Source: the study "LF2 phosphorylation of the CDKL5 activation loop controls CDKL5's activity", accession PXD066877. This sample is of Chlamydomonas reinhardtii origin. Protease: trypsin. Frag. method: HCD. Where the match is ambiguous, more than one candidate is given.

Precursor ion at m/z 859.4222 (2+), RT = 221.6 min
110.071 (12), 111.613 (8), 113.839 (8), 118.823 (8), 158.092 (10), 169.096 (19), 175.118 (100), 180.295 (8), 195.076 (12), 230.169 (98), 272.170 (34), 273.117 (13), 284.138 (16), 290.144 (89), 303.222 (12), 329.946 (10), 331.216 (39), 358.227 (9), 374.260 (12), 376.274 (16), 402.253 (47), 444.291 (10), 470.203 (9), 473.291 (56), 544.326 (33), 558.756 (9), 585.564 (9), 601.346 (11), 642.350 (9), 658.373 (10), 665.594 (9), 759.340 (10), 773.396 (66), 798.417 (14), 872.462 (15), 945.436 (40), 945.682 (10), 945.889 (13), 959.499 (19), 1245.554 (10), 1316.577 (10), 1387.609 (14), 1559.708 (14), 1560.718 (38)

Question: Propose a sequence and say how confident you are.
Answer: (+229.16)-TAAAGGDVSPWADDR 0.99

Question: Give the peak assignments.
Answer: 158.092 (y1-NH3), 175.118 (y1), 230.169 (tag ion), 273.117 (y2-NH3), 284.138 (int PW), 290.144 (y2), 303.222 (a1), 331.216 (b1), 374.260 (a2), 402.253 (b2), 470.203 (int PWAD), 473.291 (b3), 544.326 (b4), 601.346 (b5), 658.373 (b6), 759.340 (y6), 773.396 (b7), 872.462 (b8), 945.436 (y8), 959.499 (b9), 1245.554 (y12), 1316.577 (y13), 1387.609 (y14)

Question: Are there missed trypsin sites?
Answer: No missed cleavages.